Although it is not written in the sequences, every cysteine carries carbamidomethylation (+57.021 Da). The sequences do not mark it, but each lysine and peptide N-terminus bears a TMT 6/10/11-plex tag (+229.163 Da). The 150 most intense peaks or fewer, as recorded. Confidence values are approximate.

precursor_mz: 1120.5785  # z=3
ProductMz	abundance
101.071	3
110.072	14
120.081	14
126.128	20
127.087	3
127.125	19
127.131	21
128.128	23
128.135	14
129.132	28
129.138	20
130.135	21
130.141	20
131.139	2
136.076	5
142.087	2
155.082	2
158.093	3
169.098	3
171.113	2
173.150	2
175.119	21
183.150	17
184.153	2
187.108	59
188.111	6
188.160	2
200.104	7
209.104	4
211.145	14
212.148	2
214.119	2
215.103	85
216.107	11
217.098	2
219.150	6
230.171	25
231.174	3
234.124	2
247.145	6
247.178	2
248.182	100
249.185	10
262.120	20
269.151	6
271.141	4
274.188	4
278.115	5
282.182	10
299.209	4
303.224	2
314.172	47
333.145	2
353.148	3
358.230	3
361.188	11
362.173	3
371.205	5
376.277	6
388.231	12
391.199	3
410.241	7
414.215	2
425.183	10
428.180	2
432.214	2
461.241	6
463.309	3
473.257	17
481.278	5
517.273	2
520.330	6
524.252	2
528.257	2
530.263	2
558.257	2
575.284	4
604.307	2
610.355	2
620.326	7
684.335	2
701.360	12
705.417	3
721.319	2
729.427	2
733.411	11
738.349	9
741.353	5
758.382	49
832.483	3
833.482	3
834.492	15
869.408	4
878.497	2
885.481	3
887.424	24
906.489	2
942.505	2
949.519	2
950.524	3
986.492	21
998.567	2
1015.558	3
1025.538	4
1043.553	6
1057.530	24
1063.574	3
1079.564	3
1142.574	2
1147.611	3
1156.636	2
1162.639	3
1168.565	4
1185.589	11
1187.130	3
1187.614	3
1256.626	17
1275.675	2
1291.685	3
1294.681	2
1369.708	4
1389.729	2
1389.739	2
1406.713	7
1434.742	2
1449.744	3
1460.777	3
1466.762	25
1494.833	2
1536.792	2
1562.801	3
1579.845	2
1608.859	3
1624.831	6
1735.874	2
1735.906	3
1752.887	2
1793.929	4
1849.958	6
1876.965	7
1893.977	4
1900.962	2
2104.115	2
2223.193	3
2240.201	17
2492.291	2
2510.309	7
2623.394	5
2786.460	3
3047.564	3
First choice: DVVFNYLHATAFQGTPLAQAVEGPSENVR, high, 99%
Theoretical neutral mass: 3358.7149 Da
Error: -0.4 ppm
Intensity explained: 47%
Backbone bonds with an ion: 18 of 28
Protein match: Cytochrome b-c1 complex subunit 1, mitochondrial (UQCRC1, P31930)
Residues: 181-209
Precursor neutral mass: 3358.714 Da
Fragment matches: immonium Q 101.07; immonium H 110.07; immonium F 120.08; tag reporter 126.13; tag reporter 127.13; tag reporter 127.13; tag reporter 128.13; tag reporter 128.14; tag reporter 129.13; tag reporter 129.14; tag reporter 130.14; tag reporter 130.14; tag reporter 131.14; immonium Y 136.08; y1-NH3 158.09; y1 175.12; intact tag 230.17; intact tag iso1 231.17; int. AQA 271.14; y2 274.19; int. PLA 282.18; int. VFN 361.19; y3-NH3 371.21; y3 388.23; int. NYL 391.20; int. PLAQ 410.24; int. YLH 414.22; int. FNY 425.18; int. PSEN 428.18; int. PLAQA 481.28; y4 517.27; int. VFNY 524.25; int. NYLH 528.26; y5 604.31; y6-NH3 684.34; y6 701.36; y7-NH3 741.35; y7 758.38; y8-H2O 869.41; y8 887.42; y9 986.49; b17-H2O^2 1043.55; y10 1057.53; b7-NH3 1063.57; b18-NH3^2 1079.56; y11-NH3 1168.57; y11 1185.59; y12 1256.63; y13 1369.71; b10 1389.74; y14-NH3 1449.74; b11 1460.78; y14 1466.76; y16 1624.83; y17-NH3 1735.87; b13 1735.91; y17 1752.89; b15 1893.98; b17 2104.12

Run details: Species: Homo sapiens. Experimental condition: strain: iPSC line with NKX2-1 GFP and SFTPC tdTomato reporters; material: iPSC-derived alveolar epithelial type 2 cells; genotype: doxycycline-inducible KRAS G12D in AAVS1; extract: whole proteome; tmt mix: doxycycline vs vehicle. The enzyme used for digestion was trypsin. The instrument in this experiment was Q Exactive HF-X. Charge deconvolution was applied to those fragments whose charge was readable.